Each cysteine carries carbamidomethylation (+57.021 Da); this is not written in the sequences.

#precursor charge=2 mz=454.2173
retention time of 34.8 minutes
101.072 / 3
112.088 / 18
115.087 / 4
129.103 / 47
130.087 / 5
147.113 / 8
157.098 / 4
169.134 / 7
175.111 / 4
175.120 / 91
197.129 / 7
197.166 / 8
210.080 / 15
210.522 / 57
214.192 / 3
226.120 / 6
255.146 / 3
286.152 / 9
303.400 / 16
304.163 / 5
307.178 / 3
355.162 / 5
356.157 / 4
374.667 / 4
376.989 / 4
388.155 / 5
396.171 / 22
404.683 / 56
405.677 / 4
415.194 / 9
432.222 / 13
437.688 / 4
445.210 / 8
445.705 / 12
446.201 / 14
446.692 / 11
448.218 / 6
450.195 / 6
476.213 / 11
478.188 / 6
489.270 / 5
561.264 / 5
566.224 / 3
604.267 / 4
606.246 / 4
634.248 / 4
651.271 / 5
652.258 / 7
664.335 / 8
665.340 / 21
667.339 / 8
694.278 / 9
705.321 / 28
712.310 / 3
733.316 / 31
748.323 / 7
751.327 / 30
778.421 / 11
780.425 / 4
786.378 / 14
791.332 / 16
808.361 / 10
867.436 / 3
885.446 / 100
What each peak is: 175.120 [y1 +R], 304.163 [y2 +E], 432.222 [y3 +Q], 356.157 [y5^2 +QE(+21.98)], 808.361 [y6 +P], 404.683 [y6^2], 197.129 [b2 +VP], 476.213 [b4 +QE(+21.98)], 604.267 [b5 +Q], 733.316 [b6 +E], 286.152 [y2-H2O], 415.194 [y3-NH3], 566.224 [y4-NH3], 694.278 [y5-NH3], 791.332 [y6-NH3], 396.171 [y6-NH3^2], 307.178 [b3-H2O], 169.134 [a2], 448.218 [a4], 705.321 [a6], 445.210 [prec-H2O^2], 445.705 [prec-NH3^2], 634.248 [PQE(+21.98)QE internal], 101.072 [imm(Q)], 112.088 [imm(R-NH3)]
Best candidate: VPQEQER with a sodium ion in place of a proton (+21.982 Da); the site is not settled [probable]

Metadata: Derived from Drosophila melanogaster. Enzyme: trypsin. Fragmentation was carried out by HCD.